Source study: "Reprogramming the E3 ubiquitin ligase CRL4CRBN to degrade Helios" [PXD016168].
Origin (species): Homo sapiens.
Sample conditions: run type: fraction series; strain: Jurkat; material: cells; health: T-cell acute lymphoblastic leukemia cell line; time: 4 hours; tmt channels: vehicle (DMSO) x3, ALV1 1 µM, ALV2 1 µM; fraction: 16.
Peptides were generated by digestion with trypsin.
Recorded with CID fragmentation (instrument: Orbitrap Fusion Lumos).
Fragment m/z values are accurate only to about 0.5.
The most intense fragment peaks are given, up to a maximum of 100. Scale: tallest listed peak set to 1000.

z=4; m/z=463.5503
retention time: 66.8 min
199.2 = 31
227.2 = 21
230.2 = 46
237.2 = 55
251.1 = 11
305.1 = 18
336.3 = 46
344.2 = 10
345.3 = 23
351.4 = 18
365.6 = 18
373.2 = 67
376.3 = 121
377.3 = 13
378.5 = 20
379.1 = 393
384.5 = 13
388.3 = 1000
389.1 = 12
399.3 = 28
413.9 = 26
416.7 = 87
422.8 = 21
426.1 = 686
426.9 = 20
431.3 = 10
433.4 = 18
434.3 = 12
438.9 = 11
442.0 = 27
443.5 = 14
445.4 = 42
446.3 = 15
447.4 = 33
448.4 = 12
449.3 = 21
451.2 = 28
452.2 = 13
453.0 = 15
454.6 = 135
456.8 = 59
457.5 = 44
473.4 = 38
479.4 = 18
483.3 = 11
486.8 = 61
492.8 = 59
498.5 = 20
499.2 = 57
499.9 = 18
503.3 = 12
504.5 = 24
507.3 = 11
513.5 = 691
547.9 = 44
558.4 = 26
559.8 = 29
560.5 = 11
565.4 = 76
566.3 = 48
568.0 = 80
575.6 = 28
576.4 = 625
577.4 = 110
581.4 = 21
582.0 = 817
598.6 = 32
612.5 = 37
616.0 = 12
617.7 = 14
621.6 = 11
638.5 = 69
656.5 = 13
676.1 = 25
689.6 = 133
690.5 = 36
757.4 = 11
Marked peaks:
mz,ion
376.3,y1+ +K(tmt)
576.4,y3+ +LS
689.6,y4+ +I
413.9,y5++ +H
513.5,b5++
582.0,b6++ +H
388.3,b6+++
638.5,b7++ +I
426.1,b7+++
445.4,y2-H2O+
558.4,y3-H2O+
377.3,y1+ isotope
446.3,y2-H2O+ isotope
577.4,y3+ isotope
690.5,y4+ isotope
Top candidate: (tmt)-NK(tmt)PNLHILSK(tmt)
Probability correct: 0.99
Elemental formula: C76[13C]12H150N19[15N]3O20
Calculated monoisotopic mass: 1850.1710 Da
Explained intensity: 66%
Bond coverage: 4 of 9
Measured neutral mass: 1850.172 Da